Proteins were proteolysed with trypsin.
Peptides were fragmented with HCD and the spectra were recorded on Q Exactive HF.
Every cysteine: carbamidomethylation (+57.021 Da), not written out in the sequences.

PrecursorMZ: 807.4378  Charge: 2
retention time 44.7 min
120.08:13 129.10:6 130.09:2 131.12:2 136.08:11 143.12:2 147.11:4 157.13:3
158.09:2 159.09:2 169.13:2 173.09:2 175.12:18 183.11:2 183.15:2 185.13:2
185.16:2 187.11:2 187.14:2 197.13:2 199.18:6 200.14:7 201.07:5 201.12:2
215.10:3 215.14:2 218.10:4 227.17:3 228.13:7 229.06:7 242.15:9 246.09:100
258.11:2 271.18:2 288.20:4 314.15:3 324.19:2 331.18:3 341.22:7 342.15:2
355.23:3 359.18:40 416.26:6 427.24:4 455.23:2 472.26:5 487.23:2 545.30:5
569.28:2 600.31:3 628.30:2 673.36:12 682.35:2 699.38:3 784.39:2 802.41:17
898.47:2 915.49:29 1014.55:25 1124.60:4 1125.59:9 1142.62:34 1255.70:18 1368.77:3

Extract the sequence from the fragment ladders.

With m/z 807.4378 and charge 2+, the precursor has a neutral mass of 1612.861 Da.

y-ion ladder, read starting at the C-terminus, from H2O plus a proton (19.018):
y1 175.12: +156.10 = R
y2 288.20: +113.08 = L/I
y3 416.26: +128.06 = Q
y4 545.30: +129.04 = E
y5 673.36: +128.06 = Q
y6 802.41: +129.05 = E
y7 915.49: +113.08 = L/I
y8 1014.55: +99.06 = V
y9 1142.62: +128.07 = Q
y10 1255.70: +113.08 = L/I
y11 1368.77: +113.07 = L/I
Delta (MH+ - last y): 245.10 = a mass that would fit M + N

b series (read from the N-terminus; start 1.007, a proton):
b2 246.09: +245.08 = a mass that would fit M + N
b3 359.18: +113.09 = L/I
b4 472.26: +113.08 = L/I
b5 600.31: +128.05 = Q
b6 699.38: +99.07 = V

These singly charged ions give only part of the sequence: <245.08>LLQVLEQEQLR. L is written for L/I.

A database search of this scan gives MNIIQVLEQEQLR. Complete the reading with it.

The gap of 245.08 is MN, calculated 245.083.
The whole peptide comes to 1612.861 Da, against 1612.861 measured.

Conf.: very high
Interpreted peaks: 175.12 -> y1; 288.20 -> y2; 416.26 -> y3; 545.30 -> y4; 673.36 -> y5; 802.41 -> y6; 915.49 -> y7; 1014.55 -> y8; 1142.62 -> y9; 1255.70 -> y10; 1368.77 -> y11; 246.09 -> b2; 359.18 -> b3; 472.26 -> b4; 600.31 -> b5; 699.38 -> b6; 158.09 -> y1-NH3; 271.18 -> y2-NH3; 784.39 -> y6-H2O; 898.47 -> y7-NH3; 1124.60 -> y9-H2O; 1125.59 -> y9-NH3; 229.06 -> b2-NH3; 342.15 -> b3-NH3; 455.23 -> b4-NH3; 682.35 -> b6-NH3; 218.10 -> a2; 331.18 -> a3; 199.18 -> int. II-CO; 200.14 -> int. NI-CO; 227.17 -> int. II; 228.13 -> int. NI; 242.15 -> int. IQ; 258.11 -> int. EQ; 341.22 -> int. NII; 355.23 -> int. IIQ